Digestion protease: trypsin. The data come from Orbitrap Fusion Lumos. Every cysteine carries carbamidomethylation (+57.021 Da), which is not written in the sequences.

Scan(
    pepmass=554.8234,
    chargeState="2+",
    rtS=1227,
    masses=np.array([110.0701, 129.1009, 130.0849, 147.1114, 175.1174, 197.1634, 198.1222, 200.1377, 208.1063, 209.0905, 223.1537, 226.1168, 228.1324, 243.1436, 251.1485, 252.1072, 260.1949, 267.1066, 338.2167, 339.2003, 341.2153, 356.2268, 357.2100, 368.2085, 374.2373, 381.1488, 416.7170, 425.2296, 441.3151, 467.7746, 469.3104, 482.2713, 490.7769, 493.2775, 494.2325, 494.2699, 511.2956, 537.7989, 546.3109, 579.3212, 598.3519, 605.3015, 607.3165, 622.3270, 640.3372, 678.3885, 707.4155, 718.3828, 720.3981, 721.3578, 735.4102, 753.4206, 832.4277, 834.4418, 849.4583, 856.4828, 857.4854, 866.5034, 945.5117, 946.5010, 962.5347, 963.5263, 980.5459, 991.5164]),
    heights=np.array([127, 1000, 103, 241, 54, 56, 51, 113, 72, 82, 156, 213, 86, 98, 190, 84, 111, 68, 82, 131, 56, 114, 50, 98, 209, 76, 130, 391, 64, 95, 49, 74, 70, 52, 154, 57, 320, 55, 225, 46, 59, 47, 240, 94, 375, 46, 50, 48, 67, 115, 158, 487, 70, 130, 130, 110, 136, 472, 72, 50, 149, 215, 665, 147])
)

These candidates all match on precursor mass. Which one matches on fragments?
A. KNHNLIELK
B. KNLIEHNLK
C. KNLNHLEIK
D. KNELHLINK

(B)

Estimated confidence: confident, 99%
Ion assignments: y1 at 147.1114 | y2 at 260.1949 | y3 at 374.2373 | y4 at 511.2956 | y5 at 640.3372 | y6 at 753.4206 | y7 at 866.5034 | y8 at 980.5459 | y8++ at 490.7769 | b2 at 243.1436 | b3 at 356.2268 | b4 at 469.3104 | b5 at 598.3519 | b6 at 735.4102 | b6++ at 368.2085 | b7 at 849.4583 | b7++ at 425.2296 | b8 at 962.5347 | y1-H2O at 129.1009 | y1-NH3 at 130.0849 | y3-NH3 at 357.2100 | y4-NH3 at 494.2699 | y5-H2O at 622.3270 | y8-NH3 at 963.5263 | b2-NH3 at 226.1168 | b3-H2O at 338.2167 | b3-NH3 at 339.2003 | b6-NH3 at 718.3828 | b7-NH3 at 832.4277 | b7-NH3++ at 416.7170 | b8-NH3 at 945.5117 | a4 at 441.3151 | a6 at 707.4155 | precursor-NH3++ at 546.3109 | int. NL-CO at 200.1377 | int. NL at 228.1324 | int. HN at 252.1072 | int. EH at 267.1066 | int. NLI at 341.2153 | int. EHN at 381.1488 | int. LIEH at 493.2775 | int. IEHN at 494.2325 | imm(H) at 110.0701